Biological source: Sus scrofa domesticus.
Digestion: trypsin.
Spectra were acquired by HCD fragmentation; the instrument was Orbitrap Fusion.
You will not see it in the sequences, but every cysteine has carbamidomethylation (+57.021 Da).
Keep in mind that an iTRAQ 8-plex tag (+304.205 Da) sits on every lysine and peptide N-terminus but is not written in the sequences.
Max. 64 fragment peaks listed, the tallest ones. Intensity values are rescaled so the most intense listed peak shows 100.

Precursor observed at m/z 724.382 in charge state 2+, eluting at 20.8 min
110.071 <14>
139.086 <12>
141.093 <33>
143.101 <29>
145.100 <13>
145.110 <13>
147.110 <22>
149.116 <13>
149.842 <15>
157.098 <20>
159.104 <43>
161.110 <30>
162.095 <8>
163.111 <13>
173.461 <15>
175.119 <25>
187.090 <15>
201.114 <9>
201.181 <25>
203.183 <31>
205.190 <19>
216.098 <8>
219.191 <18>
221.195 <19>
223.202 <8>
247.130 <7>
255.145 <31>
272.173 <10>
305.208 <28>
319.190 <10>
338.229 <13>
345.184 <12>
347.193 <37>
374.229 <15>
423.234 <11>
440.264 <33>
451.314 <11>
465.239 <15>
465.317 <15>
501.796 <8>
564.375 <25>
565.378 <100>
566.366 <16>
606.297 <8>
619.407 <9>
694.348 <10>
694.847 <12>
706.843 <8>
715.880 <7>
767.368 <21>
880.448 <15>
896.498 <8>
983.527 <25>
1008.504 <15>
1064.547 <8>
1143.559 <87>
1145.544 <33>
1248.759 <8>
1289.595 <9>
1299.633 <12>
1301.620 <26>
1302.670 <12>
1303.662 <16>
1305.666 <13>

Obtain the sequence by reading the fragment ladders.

The neutral mass is 1446.749 Da for the 2+ precursor at m/z 724.382.

Reading the y ions from the C-terminus, with water plus a proton (19.018) as the start:
y1 175.119: +156.101 = R
y2 272.173: +97.054 = P
y4 440.264: +168.091 = tentatively A + P, order unknown
y(n) 896.498: +456.234 = a gap, not read here
y(n) 983.527: +87.029 = S
Subtracting the last y ion from MH+: 464.23 = C(+57.02) with the terminal +304.21

Start at 1.007 (a proton) and follow the b series from the N-terminus:
b1 465.239: +464.232 = C(+57.02) with the terminal +304.21
b(n) 767.368: +302.129 = a gap, not read here
b(n) 880.448: +113.080 = L/I
b(n) 1008.504: +128.056 = Q

The complement of y 896.498 lies 215.10 from b 767.368: tentatively N + T, or Q + S, order unknown

Result: CS(215.10 Da)LQ(168.091 Da)PR, incomplete where a mass is shown. L stands for leucine or isoleucine, which have the same mass.

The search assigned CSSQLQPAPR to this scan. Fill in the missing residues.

- SQ: calculated 215.091, observed 215.10
- PA: calculated 168.090, observed 168.091
Calculated mass 1446.756 Da; observed 1446.749 Da.

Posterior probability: 0.99
Assigned peaks: y(1) (175.119) | y(2) (272.173) | y(4) (440.264) | y(8) (896.498) | y(9) (983.527) | b(1) (465.239) | b(4) (767.368) | b(5) (880.448) | b(6) (1008.504) | y(2)-17 (255.145) | y(4)-17 (423.234) | precursor-17^2 (715.880)